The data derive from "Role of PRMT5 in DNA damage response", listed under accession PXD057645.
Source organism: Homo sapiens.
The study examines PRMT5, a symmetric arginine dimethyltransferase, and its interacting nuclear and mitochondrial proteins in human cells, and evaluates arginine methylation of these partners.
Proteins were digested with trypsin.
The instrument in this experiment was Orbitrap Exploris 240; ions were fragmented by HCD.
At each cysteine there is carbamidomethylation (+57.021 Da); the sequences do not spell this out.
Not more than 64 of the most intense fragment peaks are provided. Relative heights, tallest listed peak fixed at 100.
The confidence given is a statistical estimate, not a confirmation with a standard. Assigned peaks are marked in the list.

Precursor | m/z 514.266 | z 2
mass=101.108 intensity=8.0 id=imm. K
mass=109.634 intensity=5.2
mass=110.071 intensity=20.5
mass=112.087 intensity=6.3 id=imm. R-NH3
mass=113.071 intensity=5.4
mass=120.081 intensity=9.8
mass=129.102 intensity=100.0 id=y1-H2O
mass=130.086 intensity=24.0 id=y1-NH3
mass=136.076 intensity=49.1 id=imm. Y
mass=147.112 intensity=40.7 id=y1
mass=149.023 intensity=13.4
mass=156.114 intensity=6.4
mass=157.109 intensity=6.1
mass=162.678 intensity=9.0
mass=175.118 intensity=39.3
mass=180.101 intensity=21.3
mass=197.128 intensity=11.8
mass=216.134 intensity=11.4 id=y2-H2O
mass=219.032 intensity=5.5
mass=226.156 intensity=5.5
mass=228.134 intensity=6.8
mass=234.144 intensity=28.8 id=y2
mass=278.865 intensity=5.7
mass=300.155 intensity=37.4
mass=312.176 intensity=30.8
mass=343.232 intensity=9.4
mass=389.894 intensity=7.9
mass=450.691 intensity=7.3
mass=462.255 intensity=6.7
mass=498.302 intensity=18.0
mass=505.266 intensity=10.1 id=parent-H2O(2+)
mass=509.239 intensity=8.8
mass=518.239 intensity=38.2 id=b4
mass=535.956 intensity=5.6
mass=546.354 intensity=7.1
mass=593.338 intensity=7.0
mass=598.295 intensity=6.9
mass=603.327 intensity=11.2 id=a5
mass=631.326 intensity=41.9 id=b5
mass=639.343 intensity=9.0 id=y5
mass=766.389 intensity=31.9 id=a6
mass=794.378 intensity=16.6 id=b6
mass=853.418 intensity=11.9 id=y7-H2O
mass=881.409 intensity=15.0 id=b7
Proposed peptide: RTMEIYSK
Assignment confidence: almost certain, 98%
Mods: none; Chemical formula: C44H74N12O14S; Monoisotopic mass: 1026.5168 Da; Share of listed intensity explained: 58%; Cleavages seen: 5 of 7; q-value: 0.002; Source protein: Replication factor C subunit 2 (RFC2, P35250); Measured neutral mass: 1026.517 Da; Stretches of unproven order: R1-M3